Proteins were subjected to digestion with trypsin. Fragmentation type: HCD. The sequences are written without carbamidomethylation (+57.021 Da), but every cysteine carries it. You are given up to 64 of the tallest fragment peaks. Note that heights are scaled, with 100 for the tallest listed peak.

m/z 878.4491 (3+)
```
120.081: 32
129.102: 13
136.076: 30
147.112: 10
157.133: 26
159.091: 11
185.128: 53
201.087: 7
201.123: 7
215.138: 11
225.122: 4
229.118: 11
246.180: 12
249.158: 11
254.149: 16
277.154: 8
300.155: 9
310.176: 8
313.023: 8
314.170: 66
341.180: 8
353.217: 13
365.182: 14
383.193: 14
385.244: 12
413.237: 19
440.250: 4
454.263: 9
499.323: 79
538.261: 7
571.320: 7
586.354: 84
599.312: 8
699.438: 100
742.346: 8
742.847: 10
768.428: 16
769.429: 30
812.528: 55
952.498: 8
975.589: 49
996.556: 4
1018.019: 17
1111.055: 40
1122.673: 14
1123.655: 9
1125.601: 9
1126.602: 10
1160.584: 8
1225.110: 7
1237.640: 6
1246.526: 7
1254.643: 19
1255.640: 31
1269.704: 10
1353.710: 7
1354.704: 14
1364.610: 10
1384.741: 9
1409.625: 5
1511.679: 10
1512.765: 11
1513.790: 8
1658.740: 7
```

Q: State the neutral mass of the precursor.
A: First m/z − 1.00728, then × 3: 2632.325 Da.

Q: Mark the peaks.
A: 120.081 = Imm-F, 129.102 = y1-H2O, 136.076 = Imm-Y, 147.112 = y1, 157.133 = a2, 159.091 = Imm-W, 185.128 = b2, 201.087 = internal AE, 201.123 = internal IS, 229.118 = internal EV, 246.180 = y2, 249.158 = internal YI-CO, 254.149 = internal PGV, 277.154 = internal YI, 300.155 = internal AEV, 314.170 = b3, 341.180 = internal SPGV, 353.217 = internal PGVV, 385.244 = y4-NH3, 413.237 = b4, 499.323 = y5, 538.261 = internal FKDF, 571.320 = a5, 586.354 = y6, 599.312 = b5, 699.438 = y7, 812.528 = y8, 952.498 = y16^2, 975.589 = y9, 1018.019 = y17^2, 1111.055 = y18^2, 1160.584 = y19^2, 1225.110 = y20^2, 1269.704 = y11, 1364.610 = b11, 1384.741 = y12, 1511.679 = b12, 1658.740 = b13

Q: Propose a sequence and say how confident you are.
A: LAEVWMDEFKDFFYIISPGVVK
Probability correct: 99%

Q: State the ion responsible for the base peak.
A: You are looking at y7 at m/z 699.438, which corresponds to the last 7 residues (ISPGVVK), charge 1+.

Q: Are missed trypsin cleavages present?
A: 1 left uncut: after K10.